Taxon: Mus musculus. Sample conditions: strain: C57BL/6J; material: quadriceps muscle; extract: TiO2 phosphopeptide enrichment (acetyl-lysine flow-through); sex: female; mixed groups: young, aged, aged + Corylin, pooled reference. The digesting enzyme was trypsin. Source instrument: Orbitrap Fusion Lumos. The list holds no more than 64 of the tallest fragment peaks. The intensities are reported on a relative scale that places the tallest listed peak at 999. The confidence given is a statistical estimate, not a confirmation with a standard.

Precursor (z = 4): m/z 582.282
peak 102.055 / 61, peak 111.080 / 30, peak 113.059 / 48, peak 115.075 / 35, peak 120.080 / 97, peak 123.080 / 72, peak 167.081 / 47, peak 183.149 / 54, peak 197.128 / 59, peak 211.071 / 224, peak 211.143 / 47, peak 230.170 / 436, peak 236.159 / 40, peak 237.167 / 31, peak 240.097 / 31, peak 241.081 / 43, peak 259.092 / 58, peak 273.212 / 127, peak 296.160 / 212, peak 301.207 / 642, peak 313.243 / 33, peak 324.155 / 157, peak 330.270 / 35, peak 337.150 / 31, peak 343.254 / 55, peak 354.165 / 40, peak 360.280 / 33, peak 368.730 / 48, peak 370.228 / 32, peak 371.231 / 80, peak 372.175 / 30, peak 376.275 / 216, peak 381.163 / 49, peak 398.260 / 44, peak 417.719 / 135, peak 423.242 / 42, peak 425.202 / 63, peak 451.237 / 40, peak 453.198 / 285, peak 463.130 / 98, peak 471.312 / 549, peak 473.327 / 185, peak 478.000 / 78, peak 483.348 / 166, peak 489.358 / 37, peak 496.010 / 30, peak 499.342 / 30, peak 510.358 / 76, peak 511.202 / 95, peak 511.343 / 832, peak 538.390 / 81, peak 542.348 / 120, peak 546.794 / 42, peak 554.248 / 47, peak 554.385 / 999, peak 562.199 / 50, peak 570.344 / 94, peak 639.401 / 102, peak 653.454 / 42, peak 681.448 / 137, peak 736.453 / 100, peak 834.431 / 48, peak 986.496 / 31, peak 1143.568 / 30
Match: [TMT6plex]-LQPLPSC[Methylthio]EVC[Methylthio]TPPS[Phospho]PK[TMT6plex] - secure
Mods: a TMT 6/10/11-plex tag on the N-terminus, methylthio (MMTS) blocking on C7, methylthio (MMTS) blocking on C10, phosphorylation on S14 and a TMT 6/10/11-plex tag on K16; Formula: C92[13C]8H167N20[15N]2O30PS4; Intensity explained: 34%; Bonds covered: 7 of 15; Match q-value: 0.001; Source protein: Regulator of G-protein signaling 19 (Rgs19, Q9CX84); Organism: Mus musculus; Order taken from the database: P3-L4, P5-E8, V9-T11, P12-S14
Peak labels: 102.055: E immonium, 230.170: tag ion, 237.167: y2(2+), 296.160: TPP internal, 343.254: b1, 368.730: y5-H3PO4(2+), 376.275: y1, 417.719: y5(2+), 463.130: PSC[Methylthio]E internal, 471.312: b2, 473.327: y2, 542.348: y3-H3PO4, 562.199: PSC[Methylthio]EV internal, 639.401: y4-H3PO4, 653.454: a4, 681.448: b4, 736.453: y5-H3PO4, 834.431: y5, 986.496: y7-H3PO4, 1143.568: b8